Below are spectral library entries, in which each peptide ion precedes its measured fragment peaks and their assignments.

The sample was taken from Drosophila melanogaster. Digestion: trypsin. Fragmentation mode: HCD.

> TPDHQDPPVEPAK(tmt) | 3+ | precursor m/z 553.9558
110.0715 [26] imm(H)
116.0708 [11]
136.0760 [4]
141.1025 [13] internal PA-CO
147.1131 [3]
156.0770 [5]
167.1182 [4] internal PP-CO
169.0970 [5] internal PA
169.1338 [15] internal PV-CO
171.1131 [6] a2+
175.1192 [7]
181.0974 [11] b2-H2O+
195.1133 [4] internal PP
196.0610 [4]
197.1285 [6] internal PV
199.1083 [7] b2+
209.0923 [9]
213.0873 [3] internal PD
230.1703 [24] intact tag
249.0523 [8]
253.0934 [5] internal DH
266.1245 [6] internal HQ
266.1866 [4]
272.6870 [33] y3++
294.1810 [4] internal PPV
297.1202 [5]
326.1710 [7] internal PVE
345.6465 [8]
347.6436 [19] b6++
350.1463 [6] internal PDH
363.1415 [4]
376.2764 [61] y1+
378.6517 [7]
381.1525 [15] internal DHQ
387.1646 [8] b7-H2O++
387.6569 [3] b7-NH3++
394.1734 [4]
396.1703 [18] b7++
423.1989 [4] a4+
423.2246 [8] internal PPVE
435.6924 [3] b8-H2O++
444.6967 [10] b8++
447.3140 [73] y2+
451.1942 [6] b4+
468.2210 [4]
478.2057 [8] internal PDHQ
496.1805 [9] internal DHQD
544.3671 [100] y3+
561.2433 [5] b5-H2O+
575.2214 [7]
579.2532 [7] b5+
593.2328 [22] internal PDHQD
648.2739 [5]
650.2546 [5]
655.3994 [17] y4-H2O+
658.2583 [4]
673.4103 [18] y4+
676.2690 [19] b6-H2O+
690.2868 [5] internal PDHQDP
694.2800 [56] b6+
773.3232 [9] b7-H2O+
774.3092 [3] b7-NH3+
791.3329 [19] b7+
987.4550 [3] b9+
Posterior probability: 0.99